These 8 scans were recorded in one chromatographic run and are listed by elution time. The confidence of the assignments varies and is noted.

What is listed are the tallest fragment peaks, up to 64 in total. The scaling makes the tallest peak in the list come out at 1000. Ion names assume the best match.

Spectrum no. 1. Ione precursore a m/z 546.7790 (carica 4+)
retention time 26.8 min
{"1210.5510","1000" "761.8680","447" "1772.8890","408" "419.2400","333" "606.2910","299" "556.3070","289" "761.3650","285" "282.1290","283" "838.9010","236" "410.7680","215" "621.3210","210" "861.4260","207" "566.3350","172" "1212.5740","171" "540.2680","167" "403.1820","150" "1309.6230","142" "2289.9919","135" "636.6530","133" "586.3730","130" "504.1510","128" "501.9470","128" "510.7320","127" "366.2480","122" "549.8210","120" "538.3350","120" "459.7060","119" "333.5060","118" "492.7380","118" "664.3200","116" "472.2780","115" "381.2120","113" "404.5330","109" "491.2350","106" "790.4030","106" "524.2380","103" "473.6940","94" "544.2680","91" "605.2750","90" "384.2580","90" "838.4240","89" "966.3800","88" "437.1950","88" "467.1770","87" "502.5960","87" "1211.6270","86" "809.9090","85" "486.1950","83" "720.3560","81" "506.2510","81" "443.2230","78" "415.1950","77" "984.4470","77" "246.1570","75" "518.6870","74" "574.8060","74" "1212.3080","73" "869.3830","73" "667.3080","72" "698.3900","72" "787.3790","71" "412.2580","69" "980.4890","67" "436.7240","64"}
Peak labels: 419.2400 [y3 +PFR], 556.3070 [y4 +H], 790.4030 [y6 +AY], 861.4260 [y7 +A], 333.5060 [y8+++ +H], 1210.5510 [y10 +PD], 1309.6230 [y11 +V], 761.3650 [y13++ +PD], 540.2680 [y14+++ +P], 412.2580 [b4], 566.3350 [b6 +PG], 491.2350 [y8-NH3++], 538.3350 [a6], 524.2380 [internal PDVPD], 761.8680 [y13++ isotope]
Putative peptide: QLGLPGPPDVPDHAAYHPFR [99%]

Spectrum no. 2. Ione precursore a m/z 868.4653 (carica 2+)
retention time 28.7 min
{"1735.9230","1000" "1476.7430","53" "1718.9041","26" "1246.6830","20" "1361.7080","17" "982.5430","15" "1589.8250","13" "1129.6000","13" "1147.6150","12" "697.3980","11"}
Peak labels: 697.3980 [b6], 1147.6150 [b10], 1246.6830 [b11 +V], 1361.7080 [b12 +D], 1476.7430 [b13 +D], 1589.8250 [b14 +I], 982.5430 [b9-H2O], 1129.6000 [b10-H2O], 1735.9230 [parent]
Putative peptide: NRDVVLTTTFVDDIK [90%]

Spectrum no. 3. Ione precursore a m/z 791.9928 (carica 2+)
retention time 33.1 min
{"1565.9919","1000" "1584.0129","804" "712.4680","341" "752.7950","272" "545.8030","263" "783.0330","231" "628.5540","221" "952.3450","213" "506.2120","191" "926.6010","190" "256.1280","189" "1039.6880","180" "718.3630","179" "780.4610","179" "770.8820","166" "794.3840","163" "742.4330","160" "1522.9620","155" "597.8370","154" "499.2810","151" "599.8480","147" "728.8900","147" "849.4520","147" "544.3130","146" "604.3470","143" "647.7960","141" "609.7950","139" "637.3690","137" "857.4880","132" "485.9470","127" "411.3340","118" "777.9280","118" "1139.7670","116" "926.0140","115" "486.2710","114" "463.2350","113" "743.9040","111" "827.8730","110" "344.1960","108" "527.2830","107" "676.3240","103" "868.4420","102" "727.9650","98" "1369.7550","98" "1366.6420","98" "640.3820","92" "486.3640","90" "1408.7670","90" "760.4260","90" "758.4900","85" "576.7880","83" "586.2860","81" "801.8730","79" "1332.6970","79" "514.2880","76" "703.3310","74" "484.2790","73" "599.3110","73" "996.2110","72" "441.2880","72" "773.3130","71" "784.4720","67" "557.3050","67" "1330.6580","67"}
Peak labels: 486.3640 [y4], 712.4680 [y6 +PE], 926.6010 [y8 +TI], 1039.6880 [y9 +L], 727.9650 [y13++], 344.1960 [b3 +QKS], 544.3130 [b5 +TV], 527.2830 [b5-NH3]
Putative peptide: QKSTVLTIPEIIIK [90%]

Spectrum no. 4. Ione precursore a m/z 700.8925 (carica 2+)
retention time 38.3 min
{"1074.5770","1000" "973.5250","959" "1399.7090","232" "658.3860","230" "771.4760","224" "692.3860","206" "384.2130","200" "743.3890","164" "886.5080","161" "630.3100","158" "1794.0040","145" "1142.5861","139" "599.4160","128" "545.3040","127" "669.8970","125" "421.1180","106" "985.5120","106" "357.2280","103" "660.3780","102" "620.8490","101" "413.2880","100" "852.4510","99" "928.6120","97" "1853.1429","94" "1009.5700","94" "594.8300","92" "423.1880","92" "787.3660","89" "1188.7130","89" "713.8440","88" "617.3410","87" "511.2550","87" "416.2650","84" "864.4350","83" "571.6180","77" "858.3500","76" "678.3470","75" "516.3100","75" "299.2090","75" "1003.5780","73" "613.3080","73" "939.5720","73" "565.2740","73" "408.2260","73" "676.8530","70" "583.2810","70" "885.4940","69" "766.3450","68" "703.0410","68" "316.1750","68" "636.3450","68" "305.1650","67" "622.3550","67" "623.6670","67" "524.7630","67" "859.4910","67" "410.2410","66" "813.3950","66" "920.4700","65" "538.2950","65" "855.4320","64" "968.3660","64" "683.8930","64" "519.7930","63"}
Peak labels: 416.2650 [y4], 545.3040 [y5 +E], 658.3860 [y6 +L], 771.4760 [y7 +I], 886.5080 [y8 +D], 973.5250 [y9 +S], 1074.5770 [y10 +T], 630.3100 [b7], 743.3890 [b8 +I], 985.5120 [b10 +LE], 620.8490 [y12-H2O++], 410.2410 [b5-H2O], 692.3860 [parent-NH3++]
Putative peptide: AAAITSDILEALGR [99%]

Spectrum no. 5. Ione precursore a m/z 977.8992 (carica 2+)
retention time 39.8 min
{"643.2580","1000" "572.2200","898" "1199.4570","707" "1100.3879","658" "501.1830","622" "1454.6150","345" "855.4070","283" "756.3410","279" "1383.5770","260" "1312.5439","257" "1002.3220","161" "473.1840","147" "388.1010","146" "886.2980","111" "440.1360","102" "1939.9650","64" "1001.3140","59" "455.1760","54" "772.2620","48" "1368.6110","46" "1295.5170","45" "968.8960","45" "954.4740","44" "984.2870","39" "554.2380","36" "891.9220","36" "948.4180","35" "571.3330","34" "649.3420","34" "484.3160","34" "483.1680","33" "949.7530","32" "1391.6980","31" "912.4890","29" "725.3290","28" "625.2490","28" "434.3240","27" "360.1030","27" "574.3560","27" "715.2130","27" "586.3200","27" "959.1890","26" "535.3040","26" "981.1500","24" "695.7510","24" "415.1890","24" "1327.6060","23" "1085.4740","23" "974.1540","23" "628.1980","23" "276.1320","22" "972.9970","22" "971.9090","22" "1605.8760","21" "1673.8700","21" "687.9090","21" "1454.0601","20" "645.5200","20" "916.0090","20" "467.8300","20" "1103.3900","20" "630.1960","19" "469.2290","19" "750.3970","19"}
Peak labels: 1383.5770 [y11], 1454.6150 [y12 +A], 501.1830 [b5], 572.2200 [b6 +A], 483.1680 [b5-H2O], 473.1840 [a5], 968.8960 [parent-H2O++]
Putative peptide: GEGPC(+57.02)AC(+57.02)PDC(+57.02)GRSFTQR [60%]

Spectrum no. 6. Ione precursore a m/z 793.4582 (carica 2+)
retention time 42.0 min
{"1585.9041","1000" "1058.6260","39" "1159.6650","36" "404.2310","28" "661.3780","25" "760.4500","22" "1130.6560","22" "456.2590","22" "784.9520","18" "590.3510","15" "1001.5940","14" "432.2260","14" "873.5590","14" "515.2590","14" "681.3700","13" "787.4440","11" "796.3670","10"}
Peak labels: 1130.6560 [y9], 456.2590 [b4], 784.9520 [parent-NH3++], 1585.9041 [parent]
Putative peptide: ARLDLLLETWISR [60%]

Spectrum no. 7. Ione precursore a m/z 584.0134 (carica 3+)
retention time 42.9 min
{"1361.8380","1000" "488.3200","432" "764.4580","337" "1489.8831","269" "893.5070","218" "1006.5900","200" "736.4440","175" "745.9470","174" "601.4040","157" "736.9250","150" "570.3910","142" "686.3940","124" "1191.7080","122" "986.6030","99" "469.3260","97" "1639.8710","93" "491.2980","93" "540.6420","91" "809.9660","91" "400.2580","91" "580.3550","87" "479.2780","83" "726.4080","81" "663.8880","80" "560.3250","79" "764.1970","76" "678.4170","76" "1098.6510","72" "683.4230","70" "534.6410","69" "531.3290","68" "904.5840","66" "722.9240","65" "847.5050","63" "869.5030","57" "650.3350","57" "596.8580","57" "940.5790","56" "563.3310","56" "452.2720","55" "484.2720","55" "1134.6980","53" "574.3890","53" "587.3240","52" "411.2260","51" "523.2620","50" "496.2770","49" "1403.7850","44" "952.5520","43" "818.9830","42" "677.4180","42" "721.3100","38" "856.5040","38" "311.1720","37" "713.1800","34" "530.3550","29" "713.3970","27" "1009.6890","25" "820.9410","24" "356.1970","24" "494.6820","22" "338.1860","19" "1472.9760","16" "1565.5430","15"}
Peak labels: 488.3200 [y4], 601.4040 [y5 +L], 764.4580 [y6 +Y], 893.5070 [y7 +E], 1006.5900 [y8 +L], 1134.6980 [y9 +K], 1191.7080 [y10 +G], 1361.8380 [y12 +GL], 1489.8831 [y13 +Q], 818.9830 [y14++ +F], 736.9250 [y13-NH3++], 809.9660 [y14-H2O++], 736.4440 [b13-NH3++]
Putative peptide: LFQGLGKLEYLLLSR [99%]

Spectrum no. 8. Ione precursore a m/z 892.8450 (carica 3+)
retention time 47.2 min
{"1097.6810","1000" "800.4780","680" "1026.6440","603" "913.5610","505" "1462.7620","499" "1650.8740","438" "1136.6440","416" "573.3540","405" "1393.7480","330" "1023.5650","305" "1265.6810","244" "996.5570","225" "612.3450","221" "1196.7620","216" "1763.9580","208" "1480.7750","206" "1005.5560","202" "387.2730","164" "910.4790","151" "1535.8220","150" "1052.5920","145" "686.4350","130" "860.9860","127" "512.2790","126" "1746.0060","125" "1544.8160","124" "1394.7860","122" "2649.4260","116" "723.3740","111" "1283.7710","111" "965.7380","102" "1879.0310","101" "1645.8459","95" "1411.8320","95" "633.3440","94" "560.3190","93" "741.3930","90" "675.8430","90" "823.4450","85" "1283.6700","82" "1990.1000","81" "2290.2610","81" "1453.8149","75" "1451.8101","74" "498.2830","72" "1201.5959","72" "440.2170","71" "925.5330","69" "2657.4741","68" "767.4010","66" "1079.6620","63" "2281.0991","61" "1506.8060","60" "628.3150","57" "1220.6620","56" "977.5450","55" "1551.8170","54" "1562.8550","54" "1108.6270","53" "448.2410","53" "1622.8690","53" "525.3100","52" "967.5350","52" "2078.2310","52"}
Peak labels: 387.2730 [y3 +VIR], 573.3540 [y4 +W], 686.4350 [y5 +L], 800.4780 [y6 +N], 913.5610 [y7 +L], 1026.6440 [y8 +L], 1097.6810 [y9 +A], 1196.7620 [y10 +V], 1283.7710 [y11 +S], 1411.8320 [y12 +Q], 612.3450 [b5], 823.4450 [b7 +PN], 910.4790 [b8 +S], 1023.5650 [b9 +L], 512.2790 [b9++], 1136.6440 [b10 +L], 1265.6810 [b11 +E], 633.3440 [b11++], 1393.7480 [b12 +Q], 1480.7750 [b13 +S], 1650.8740 [b15 +VA], 1763.9580 [b16 +L], 1052.5920 [b19++ +LNL], 2290.2610 [b20 +W], 1005.5560 [b9-H2O], 560.3190 [b10-NH3++], 1462.7620 [b13-H2O], 440.2170 [internal VENP]
Putative peptide: IRVENPNSLLEQSVALLNLWVIR [99%]

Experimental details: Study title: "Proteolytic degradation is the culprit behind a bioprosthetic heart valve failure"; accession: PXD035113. Sample origin: Homo sapiens. The proteins had been digested by trypsin. Acquisition instrument: maXis.